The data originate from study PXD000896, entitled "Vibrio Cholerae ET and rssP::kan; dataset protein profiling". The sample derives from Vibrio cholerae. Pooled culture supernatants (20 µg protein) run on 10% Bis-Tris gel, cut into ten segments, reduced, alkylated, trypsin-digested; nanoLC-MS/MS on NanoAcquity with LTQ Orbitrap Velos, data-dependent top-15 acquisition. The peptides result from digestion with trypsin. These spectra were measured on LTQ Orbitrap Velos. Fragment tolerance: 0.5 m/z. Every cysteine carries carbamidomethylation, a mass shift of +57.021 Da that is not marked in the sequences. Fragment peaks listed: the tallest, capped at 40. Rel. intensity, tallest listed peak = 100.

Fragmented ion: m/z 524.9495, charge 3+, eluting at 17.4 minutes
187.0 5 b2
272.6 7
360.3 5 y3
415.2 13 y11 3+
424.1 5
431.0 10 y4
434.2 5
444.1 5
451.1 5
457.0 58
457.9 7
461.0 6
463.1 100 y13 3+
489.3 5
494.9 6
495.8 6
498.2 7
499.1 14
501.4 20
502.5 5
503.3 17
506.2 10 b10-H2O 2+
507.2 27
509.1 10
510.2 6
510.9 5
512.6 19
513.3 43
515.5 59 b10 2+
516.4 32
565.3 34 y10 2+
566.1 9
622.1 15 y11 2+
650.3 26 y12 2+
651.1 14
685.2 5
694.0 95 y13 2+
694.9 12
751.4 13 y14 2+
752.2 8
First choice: ADSGIENVKDLAGKR
Confidence: confident
Other contenders: none found
Modifications: none; Bond coverage: 8 of 14; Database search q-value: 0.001; Residues the ladder does not order: E6-D10, G13-R15